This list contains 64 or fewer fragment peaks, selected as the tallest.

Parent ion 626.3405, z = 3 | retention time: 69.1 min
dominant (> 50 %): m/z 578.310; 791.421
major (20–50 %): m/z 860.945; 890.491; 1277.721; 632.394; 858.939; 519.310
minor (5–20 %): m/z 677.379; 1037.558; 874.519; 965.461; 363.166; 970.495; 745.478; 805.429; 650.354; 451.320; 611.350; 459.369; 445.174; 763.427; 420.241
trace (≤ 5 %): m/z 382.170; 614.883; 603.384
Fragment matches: 451.32: y1; 650.35: y9++; 420.24: b1; 578.31: b3; 677.38: b4; 791.42: b5; 763.43: a5
Leading candidate: [TMTpro]-DSAVNAIC[Carbamidomethyl]YGAK[TMTpro] [high, 90%]
Chemical formula: C69[13C]14H135N17[15N]4O25S
Error: -0.7 ppm
Share of listed intensity explained: 38%
Protein's organism: Homo sapiens
Measured neutral mass: 1876.000 Da
Stretches of unproven order: S2-A3, A6-A11

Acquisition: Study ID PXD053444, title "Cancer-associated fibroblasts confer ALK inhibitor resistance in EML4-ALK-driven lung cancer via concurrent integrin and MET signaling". Organism: Homo sapiens. Experimental condition: run type: fraction series; extract: whole proteome (no phospho-enrichment); tmt channels: vehicle (DMSO) or ALK inhibitor (AL1), monoculture or coculture with fibroblasts, 4 replicates each; fraction: 20. Proteins were digested with trypsin. The measurements were made on Q Exactive.